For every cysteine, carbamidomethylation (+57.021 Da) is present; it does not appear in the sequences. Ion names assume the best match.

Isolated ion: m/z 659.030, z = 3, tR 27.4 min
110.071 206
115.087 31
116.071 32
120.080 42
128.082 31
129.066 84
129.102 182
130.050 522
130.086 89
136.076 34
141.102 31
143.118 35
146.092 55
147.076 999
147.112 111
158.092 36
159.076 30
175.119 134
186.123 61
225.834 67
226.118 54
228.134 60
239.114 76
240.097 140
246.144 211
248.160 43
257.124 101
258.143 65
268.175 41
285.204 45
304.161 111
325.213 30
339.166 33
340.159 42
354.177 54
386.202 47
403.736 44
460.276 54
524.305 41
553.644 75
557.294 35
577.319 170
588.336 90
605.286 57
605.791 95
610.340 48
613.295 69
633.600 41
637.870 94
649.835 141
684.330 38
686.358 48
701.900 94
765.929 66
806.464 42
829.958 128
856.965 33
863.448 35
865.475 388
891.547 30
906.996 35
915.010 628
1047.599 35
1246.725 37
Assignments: y1 +Q 147.076; y2 +V 246.144; b2 +KR 285.204; b7 806.464; b7^2 403.736; b8^2 +I 460.276; b9 +Q 1047.599; b9^2 524.305; b10^2 +Q 588.336; b11^2 +V 637.870; b12^2 +Q 701.900; b13^2 +Q 765.929; b14^2 +Q 829.958; b15^2 +A 865.475; b16^2 +V 915.010; y1-H2O 129.066; y1-NH3 130.050; y2-H2O 228.134; y6-NH3 684.330; b2-NH3 268.175; b15-NH3^2 856.965; int PQ 226.118; int QQ 257.124; int PQQ 354.177
Ranked matches:
#1 KRPAPQQIQQVQQQAVQ | 99%
PTMs: none
Formula: C84H143N29O26
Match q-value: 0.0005
Protein: SWI/SNF-related matrix-associated actin-dependent regulator of chromatin subfamily D member 1 (SMARCD1, Q96GM5)
Location: 101-117
Organism: Homo sapiens
Specificity: one end was not made by the enzyme

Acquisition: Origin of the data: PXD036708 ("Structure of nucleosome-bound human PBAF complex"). Origin (species): Homo sapiens. Experimental condition: strain: Expi293F; material: purified recombinant PBAF complex bound to acetylated nucleosome; treatment: DSS cross-linking with ADP-BeF3. The peptides come from proteins digested with trypsin. Instrument: Q Exactive; fragmentation: HCD.